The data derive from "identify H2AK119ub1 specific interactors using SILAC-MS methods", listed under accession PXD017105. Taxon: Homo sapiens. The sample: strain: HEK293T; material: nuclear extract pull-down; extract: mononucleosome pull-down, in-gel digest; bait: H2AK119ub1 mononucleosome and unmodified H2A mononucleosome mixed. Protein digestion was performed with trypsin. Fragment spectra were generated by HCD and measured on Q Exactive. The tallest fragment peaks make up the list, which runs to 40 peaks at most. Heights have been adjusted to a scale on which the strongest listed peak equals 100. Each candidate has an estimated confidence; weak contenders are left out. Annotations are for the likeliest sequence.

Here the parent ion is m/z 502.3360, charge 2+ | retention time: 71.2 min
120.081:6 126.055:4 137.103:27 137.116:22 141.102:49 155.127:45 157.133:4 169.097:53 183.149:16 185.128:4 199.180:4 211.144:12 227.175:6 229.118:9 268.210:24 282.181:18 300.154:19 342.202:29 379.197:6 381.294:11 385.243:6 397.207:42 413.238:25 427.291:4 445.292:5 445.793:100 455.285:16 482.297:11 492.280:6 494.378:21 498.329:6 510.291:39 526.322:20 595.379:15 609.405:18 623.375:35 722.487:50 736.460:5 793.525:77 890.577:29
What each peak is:
y1-H2O: 137.116
internal PA-CO: 141.102
y1: 155.127
internal AL-CO: 157.133
internal PA: 169.097
a2: 183.149
internal AL: 185.128
internal LL-CO: 199.180
b2: 211.144
internal LL: 227.175
internal LD: 229.118
y2: 268.210
b3: 282.181
internal ALD: 300.154
internal LDL: 342.202
y3: 381.294
internal PALD: 397.207
internal ALDL: 413.238
y8++: 445.793
internal LDLL: 455.285
a5: 482.297
b5-H2O: 492.280
y4: 494.378
b5: 510.291
a6: 595.379
y5: 609.405
b6: 623.375
y6: 722.487
b7: 736.460
y7: 793.525
y8: 890.577
First choice: IPALDLLIK[+8.0142]
Reliability: 0.99
Competing matches: none found
Formula: C42[13C]6H86N8[15N]2O12 | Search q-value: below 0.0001 | From protein: DNA-dependent protein kinase catalytic subunit (PRKDC, P78527) | Neutral mass: 1002.657 Da